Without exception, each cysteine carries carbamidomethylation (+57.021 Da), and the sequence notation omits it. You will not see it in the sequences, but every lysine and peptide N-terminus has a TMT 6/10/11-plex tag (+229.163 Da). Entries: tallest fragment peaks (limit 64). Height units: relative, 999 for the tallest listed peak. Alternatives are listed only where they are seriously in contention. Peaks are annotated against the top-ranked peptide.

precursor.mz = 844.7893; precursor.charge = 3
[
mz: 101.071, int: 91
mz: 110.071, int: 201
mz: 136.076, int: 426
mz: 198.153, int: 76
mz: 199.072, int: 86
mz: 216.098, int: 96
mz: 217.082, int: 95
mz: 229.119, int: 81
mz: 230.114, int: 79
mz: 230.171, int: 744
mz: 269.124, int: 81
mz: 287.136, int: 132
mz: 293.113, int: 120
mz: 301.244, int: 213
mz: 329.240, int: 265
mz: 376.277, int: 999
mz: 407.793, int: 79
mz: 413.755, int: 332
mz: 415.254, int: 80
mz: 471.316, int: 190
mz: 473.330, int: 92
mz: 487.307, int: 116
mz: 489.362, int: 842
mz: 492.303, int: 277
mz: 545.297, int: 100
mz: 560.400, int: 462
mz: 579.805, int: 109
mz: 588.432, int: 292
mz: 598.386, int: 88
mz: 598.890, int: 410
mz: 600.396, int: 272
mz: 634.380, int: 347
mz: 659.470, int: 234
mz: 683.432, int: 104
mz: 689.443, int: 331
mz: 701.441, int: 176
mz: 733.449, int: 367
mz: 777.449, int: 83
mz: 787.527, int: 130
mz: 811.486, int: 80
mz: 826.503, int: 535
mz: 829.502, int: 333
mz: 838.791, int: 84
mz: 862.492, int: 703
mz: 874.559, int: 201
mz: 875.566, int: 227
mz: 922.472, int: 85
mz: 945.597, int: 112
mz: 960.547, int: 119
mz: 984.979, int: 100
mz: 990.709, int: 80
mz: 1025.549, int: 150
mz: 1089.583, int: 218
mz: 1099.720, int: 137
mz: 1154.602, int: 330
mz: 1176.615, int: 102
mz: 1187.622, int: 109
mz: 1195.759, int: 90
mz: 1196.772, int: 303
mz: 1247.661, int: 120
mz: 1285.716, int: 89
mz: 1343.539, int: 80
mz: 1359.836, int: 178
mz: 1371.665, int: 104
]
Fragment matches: Imm-Q at 101.071, Imm-H at 110.071, internal-ES-H2O at 199.072, internal-ES at 217.082, internal-TQ at 230.114, tag ion at 230.171, a1+ at 301.244, b1+ at 329.240, y1+ at 376.277, y5++ at 413.755, b3+ at 487.307, y2+ at 489.362, y3+ at 560.400, b4+ at 600.396, b5-H2O+ at 683.432, y4+ at 689.443, b5+ at 701.441, b6-H2O+ at 811.486, y5+ at 826.503, b6+ at 829.502, p-H2O+++ at 838.791, b15++ at 922.472, b7+ at 960.547, b8+ at 1089.583, b9+ at 1176.615, b10+ at 1247.661, y9+ at 1285.716
First choice: VSALTQMESACVSIHEALK
Confidence in the match: secure
Molecular formula: C103[13C]8H188N26[15N]2O34S2
Mass error: -1.3 ppm
Backbone bonds with an ion: 14 of 18
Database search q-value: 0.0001
Protein: GOLD domain-containing protein (TMED7, A0ABI7Y1Z9)
Protein positions: 141-159
Taxon: Felis catus
Order taken from the database: S2-A3, C11-I14

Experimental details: The sample was sourced from Felis catus. Recorded for this sample: material: kidney medulla. Digestion of the proteins employed trypsin. Run on Orbitrap Fusion Lumos.